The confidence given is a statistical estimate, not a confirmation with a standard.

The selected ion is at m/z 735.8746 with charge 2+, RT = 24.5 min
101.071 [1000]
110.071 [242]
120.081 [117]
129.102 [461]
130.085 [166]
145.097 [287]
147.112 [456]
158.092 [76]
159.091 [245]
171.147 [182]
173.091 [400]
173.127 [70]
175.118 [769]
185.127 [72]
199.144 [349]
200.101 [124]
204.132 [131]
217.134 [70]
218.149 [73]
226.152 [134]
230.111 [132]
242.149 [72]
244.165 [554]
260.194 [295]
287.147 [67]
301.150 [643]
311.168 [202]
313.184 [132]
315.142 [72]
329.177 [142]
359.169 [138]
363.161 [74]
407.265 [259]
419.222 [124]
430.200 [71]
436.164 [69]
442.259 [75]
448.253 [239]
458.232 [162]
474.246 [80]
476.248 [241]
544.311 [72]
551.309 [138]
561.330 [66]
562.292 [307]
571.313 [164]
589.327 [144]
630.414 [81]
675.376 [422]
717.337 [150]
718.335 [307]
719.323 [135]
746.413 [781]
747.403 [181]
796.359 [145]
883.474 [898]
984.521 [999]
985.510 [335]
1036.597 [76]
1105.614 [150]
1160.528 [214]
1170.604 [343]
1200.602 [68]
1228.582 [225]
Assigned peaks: {"y1": 175.12, "y4": 448.25, "y5": 562.29, "y6": 675.38, "y7": 746.41, "y8": 883.47, "y9": 984.52, "y10": 1170.60, "b2": 173.09, "b3": 301.15, "y1-NH3": 158.09, "a2": 145.10, "int. AI": 185.13, "int. AQ": 200.10, "int. QW-CO": 287.15, "int. QW": 315.14, "imm. Q": 101.07, "imm. H": 110.07, "imm. W": 159.09}
Top candidate: TAQWTHAINTATR - almost certain, 99%
Modifications: none | Monoisotopic mass: 1469.7375 Da | Precursor mass error: -2.0 ppm | From protein: Peptidylprolyl isomerase (PCOR1329_LOCUS62810, A0ABN9W066) | Neutral mass: 1469.735 Da | Order not shown by the fragments: T1-A2, T10-T12

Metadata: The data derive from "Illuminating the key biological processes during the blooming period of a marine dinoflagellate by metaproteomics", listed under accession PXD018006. Taxonomy: Prorocentrum donghaiense. Sample details: material: cells (field phytoplankton); setting: coastal sea, dinoflagellate bloom area; extract: tryptic peptides, high-pH reversed-phase fraction. Peptides were produced with trypsin as the protease. MS2 spectra: HCD, acquired on Q Exactive HF.